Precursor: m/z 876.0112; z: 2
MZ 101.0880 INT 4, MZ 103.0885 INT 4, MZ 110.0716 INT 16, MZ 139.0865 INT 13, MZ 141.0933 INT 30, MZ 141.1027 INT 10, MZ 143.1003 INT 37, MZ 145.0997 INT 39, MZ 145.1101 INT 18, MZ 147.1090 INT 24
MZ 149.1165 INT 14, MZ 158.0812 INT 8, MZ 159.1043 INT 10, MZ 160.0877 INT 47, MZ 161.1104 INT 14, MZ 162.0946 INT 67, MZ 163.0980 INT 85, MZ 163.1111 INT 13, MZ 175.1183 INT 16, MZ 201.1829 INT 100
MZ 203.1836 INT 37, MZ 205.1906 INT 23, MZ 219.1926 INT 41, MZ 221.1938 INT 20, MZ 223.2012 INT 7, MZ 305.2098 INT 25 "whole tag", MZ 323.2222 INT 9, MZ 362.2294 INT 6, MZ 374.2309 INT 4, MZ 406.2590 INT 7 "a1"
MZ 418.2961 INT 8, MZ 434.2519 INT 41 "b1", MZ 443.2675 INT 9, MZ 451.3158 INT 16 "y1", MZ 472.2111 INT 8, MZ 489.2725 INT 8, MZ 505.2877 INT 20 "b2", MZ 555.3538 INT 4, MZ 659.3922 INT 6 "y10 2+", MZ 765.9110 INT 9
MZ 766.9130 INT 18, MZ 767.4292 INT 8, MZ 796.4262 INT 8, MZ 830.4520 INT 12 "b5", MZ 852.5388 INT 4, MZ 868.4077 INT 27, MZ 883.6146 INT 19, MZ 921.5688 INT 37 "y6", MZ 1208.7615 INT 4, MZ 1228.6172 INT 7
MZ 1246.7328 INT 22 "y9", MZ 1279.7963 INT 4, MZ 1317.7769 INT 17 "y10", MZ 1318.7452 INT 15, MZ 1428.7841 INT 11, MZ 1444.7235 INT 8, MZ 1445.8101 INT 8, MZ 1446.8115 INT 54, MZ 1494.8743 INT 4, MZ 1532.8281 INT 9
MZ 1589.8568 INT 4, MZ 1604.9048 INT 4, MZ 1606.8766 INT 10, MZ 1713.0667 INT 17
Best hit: [+304.2054]-EALPDGVNISK[+304.2054] (high, 90%)
Mods: an iTRAQ 8-plex tag on the N-terminus and an iTRAQ 8-plex tag on K11
Calculated monoisotopic mass: 1750.0086 Da
Backbone bonds with an ion: 4 of 10
From protein: DNA polymerase epsilon subunit 3 (POLE3, Q9NRF9)
Residues: 21-31
Protein's organism: Homo sapiens
Neutral mass: 1750.008 Da
Residues whose order the peaks leave open: L3-D5, G6-S10

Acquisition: The sample under study is from Homo sapiens. Digestion protease: trypsin. Acquired on Q Exactive.